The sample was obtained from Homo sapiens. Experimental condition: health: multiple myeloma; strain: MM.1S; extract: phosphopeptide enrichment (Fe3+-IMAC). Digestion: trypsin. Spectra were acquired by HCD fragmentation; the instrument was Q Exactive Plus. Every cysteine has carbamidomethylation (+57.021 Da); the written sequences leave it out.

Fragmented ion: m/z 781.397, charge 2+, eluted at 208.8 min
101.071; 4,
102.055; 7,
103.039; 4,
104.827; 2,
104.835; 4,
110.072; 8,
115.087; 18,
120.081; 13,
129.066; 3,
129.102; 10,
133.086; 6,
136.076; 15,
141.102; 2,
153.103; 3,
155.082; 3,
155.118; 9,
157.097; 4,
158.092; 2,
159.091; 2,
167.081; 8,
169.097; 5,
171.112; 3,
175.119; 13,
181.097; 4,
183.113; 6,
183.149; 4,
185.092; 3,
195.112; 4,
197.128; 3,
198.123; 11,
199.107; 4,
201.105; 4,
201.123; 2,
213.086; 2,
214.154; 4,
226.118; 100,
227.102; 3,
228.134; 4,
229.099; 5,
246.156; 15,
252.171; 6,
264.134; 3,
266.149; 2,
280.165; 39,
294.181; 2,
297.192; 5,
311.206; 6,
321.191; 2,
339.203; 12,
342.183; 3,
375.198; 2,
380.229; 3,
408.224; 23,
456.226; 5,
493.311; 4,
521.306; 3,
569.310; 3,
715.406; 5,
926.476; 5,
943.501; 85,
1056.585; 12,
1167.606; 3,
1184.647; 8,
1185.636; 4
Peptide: S[+79.9663]LPQIPMLNLEAR - 0.99
Explained intensity: 44%
Source protein: Protein-tyrosine kinase 2-beta (PTK2B, Q14289)
Cleavage: one end was not made by the enzyme
Fragment annotation: y8 = 943.501; b3-H3PO4 = 280.165; b4-H3PO4 = 408.224; y2 = 246.156; y1 = 175.119; int(LPQ) = 339.203; y9 = 1056.585; y10 = 1184.647; immonium E = 102.055; b2-H3PO4 = 183.113; y8-NH3 = 926.476; y6 = 715.406; int(PMLN) = 456.226; immonium Q = 101.071; b5-H3PO4 = 521.306; int(IPM) = 342.183; int(PMLNL) = 569.310; y1-NH3 = 158.092; y3 = 375.198